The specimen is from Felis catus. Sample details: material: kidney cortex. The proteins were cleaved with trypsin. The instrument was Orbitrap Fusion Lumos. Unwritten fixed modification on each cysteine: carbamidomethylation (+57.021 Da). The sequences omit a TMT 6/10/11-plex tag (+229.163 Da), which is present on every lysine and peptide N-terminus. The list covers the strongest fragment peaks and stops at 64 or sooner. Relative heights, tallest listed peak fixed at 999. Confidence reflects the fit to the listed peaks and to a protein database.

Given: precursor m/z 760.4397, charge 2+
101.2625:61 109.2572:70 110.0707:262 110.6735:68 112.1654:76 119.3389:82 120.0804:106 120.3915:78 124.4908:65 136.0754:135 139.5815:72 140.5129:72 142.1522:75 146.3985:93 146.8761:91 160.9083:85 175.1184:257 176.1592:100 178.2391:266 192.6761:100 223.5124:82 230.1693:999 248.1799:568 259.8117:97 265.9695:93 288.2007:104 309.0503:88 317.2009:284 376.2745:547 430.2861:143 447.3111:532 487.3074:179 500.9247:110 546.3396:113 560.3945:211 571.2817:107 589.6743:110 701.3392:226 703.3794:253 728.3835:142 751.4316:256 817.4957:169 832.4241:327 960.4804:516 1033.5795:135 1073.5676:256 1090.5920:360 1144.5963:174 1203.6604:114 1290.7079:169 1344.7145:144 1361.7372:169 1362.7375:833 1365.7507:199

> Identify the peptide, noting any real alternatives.
SLGSEEQIAK
P(correct): 0.99

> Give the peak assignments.
230.1693: intact tag
376.2745: y1
447.3111: y2
960.4804: b7
1090.5920: y8
832.4241: b6
317.2009: b1
751.4316: prec-18^2+
1073.5676: b8
703.3794: b5
560.3945: y3
487.3074: b3
1144.5963: b9
817.4957: y5
430.2861: b2

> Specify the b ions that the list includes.
b1, b2, b3, b5, b6, b7, b8 and b9.